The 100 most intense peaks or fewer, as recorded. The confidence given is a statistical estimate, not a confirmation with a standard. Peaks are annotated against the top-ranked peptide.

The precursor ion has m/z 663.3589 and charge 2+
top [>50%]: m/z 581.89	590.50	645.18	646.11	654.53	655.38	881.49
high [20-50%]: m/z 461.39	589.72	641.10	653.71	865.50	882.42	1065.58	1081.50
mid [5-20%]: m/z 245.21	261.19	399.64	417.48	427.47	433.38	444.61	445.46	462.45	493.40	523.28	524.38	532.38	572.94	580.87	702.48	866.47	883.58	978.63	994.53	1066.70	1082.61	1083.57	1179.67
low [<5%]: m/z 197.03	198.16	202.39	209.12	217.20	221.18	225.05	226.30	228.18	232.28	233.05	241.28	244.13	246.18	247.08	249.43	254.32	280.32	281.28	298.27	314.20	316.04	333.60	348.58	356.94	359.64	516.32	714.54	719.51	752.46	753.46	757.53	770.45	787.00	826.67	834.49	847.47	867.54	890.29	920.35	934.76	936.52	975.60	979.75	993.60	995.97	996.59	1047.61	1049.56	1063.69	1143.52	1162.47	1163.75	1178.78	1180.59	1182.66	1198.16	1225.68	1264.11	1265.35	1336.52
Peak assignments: nothing assigned
Peptide call: not identified

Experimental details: Sample source (organism): Synechocystis sp. PCC 6803. Cleavage enzyme: trypsin. MS instrument: LTQ Orbitrap Velos. MS2 resolution: low (0.5 m/z tolerance).